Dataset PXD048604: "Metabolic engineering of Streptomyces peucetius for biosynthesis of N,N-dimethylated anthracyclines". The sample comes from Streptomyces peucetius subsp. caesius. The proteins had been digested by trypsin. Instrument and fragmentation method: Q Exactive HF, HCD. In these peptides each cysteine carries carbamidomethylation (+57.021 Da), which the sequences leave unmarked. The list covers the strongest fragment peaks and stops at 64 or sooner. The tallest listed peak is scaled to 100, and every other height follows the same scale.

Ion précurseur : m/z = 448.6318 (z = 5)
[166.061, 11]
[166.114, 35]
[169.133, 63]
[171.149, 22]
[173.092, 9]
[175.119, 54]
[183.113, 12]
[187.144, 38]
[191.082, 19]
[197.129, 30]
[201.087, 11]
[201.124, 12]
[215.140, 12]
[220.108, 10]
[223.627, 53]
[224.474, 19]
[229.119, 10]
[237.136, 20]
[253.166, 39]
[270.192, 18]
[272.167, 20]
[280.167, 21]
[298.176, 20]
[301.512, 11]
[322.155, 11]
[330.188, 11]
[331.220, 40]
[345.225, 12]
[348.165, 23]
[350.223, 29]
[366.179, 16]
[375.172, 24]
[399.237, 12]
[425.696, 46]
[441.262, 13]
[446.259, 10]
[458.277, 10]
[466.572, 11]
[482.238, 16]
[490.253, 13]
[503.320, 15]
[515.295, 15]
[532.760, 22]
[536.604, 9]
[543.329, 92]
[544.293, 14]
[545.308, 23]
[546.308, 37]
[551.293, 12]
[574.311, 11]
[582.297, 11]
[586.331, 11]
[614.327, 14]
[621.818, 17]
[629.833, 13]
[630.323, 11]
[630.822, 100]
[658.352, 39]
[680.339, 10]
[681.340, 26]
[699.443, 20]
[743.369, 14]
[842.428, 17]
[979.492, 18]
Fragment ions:
* 166.114 = y2(2+)
* 169.133 = int(PV-CO)
* 173.092 = int(AE-CO)
* 175.119 = y1
* 183.113 = int(VT-H2O)
* 187.144 = int(TL-CO)
* 197.129 = int(PV)
* 201.087 = int(AE)
* 201.124 = int(VT)
* 215.140 = int(TL)
* 223.627 = y3(2+)
* 229.119 = int(EV)
* 237.136 = int(VH)
* 253.166 = b2-NH3
* 270.192 = b2
* 280.167 = int(PVT-H2O)
* 298.176 = int(PVT)
* 331.220 = y2
* 348.165 = int(EVH-H2O)
* 366.179 = int(EVH)
* 375.172 = y6(2+)
* 399.237 = b3
* 425.696 = y7(2+)
* 466.572 = y12(3+)
* 482.238 = y8(2+)
* 490.253 = b9(2+)
* 532.760 = y9(2+)
* 582.297 = y10(2+)
* 586.331 = a6
* 614.327 = b6
* 621.818 = y11-H2O(2+)
* 629.833 = b12-H2O(2+)
* 630.323 = b12-NH3(2+)
* 630.822 = y11(2+)
* 743.369 = b7
* 979.492 = b9
Peptide call: LRESGAEVHPVTLTGMDDRR 0.99
Formula: C92H155N31O32S; Calculated monoisotopic mass: 2238.1175 Da; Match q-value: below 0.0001; Precursor neutral mass: 2238.123 Da; Order not fixed by the main ion series: L1-R2, S4-A6, G15-D17